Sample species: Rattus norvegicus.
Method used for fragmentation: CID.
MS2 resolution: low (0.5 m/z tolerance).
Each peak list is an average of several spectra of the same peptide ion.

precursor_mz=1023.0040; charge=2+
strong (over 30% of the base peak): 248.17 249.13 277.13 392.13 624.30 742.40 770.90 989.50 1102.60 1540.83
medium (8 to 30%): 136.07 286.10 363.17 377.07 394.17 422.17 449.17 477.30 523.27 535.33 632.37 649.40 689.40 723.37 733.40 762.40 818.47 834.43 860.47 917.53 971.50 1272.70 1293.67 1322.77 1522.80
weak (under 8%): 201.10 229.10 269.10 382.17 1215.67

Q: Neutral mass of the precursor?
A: In daltons, 2043.993, from (m/z − 1.00728) × 2.

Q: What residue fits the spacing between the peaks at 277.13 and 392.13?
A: The peaks are 115.00 apart, matching aspartate (D) with residue mass 115.03.

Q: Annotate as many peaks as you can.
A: 248.17 -> y2+ | 249.13 -> a2+ | 277.13 -> b2+ | 363.17 -> y3+ | 392.13 -> b3+ | 477.30 -> a4+ | 523.27 -> y4+ | 624.30 -> y5+ | 723.37 -> y6+ | 733.40 -> y13-H2O++ | 742.40 -> y13++ | 770.90 -> y14++ | 818.47 -> y15-H2O++ | 834.43 -> y7-H2O+ | 971.50 -> y8-H2O+ | 989.50 -> y8+ | 1102.60 -> y9+ | 1215.67 -> y10+ | 1272.70 -> y11+ | 1322.77 -> b12+ | 1522.80 -> b14+ | 1540.83 -> y14+

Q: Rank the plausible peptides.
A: YIDIGPNGLLHEVTC[Carbamidomethyl]DTK
Probability: 99%

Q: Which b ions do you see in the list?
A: b2, b3, b12 and b14.

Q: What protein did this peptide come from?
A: Cytochrome P450 2C13, male-specific (Cyp2c13, P20814), residues 358 to 375.

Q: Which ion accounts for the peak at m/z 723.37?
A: m/z 723.37 is assigned as y6+, that is, the last 6 residues (VTCDTK), charge 1+.

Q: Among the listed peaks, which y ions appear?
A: y2, y3, y4, y5, y6, y8, y9, y10, y11, y13 and y14.